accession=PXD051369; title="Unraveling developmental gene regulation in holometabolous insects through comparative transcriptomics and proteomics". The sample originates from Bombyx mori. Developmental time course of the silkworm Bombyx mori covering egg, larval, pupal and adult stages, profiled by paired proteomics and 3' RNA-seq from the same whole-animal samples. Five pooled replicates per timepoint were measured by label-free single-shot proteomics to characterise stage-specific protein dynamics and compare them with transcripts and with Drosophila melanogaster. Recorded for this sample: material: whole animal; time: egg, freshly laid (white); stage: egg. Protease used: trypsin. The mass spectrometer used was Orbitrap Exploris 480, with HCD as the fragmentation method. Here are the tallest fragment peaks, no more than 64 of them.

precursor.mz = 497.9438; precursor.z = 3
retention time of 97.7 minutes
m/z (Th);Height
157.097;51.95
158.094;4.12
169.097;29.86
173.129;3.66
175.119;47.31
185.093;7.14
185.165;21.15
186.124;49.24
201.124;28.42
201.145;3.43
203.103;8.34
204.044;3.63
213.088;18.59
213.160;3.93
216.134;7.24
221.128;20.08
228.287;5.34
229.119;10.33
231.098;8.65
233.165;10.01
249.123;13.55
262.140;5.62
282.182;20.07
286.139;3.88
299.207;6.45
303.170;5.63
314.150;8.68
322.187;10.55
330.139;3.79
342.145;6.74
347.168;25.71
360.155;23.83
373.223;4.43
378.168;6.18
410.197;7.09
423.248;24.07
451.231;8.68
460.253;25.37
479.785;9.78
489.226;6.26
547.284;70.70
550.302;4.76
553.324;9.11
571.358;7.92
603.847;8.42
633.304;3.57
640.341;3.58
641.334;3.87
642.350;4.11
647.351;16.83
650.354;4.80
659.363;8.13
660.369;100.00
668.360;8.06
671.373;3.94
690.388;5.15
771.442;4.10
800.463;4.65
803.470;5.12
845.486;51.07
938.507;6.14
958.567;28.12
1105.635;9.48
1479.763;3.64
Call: GVETFLK(cam)LSLGDR - 0.90
Modified residues: carbamidomethylation on K7; Explained intensity: 70%; Cleavages seen: 10 of 12
Peak labels: y1 (175.119), y3 (347.168), y4 (460.253), y5 (547.284), y6 (660.369), y7 (845.486), y7++ (423.248), y8 (958.567), y8++ (479.785), y9 (1105.635), y9++ (553.324), y10++ (603.847), y11++ (668.360), b2 (157.097), b3 (286.139), b6 (647.351), b12++ (659.363), y1-NH3 (158.094), y3-NH3 (330.139), y6-H2O (642.350), b12-H2O++ (650.354), int(LS-CO) (173.129), int(LS) (201.124), int(ET-CO) (203.103), int(ET-H2O) (213.088), int(TF-CO) (221.128), int(VE) (229.119), int(ET) (231.098), int(TF) (249.123), int(LK(cam)) (299.207), int(ETF-H2O) (360.155), int(ETF) (378.168)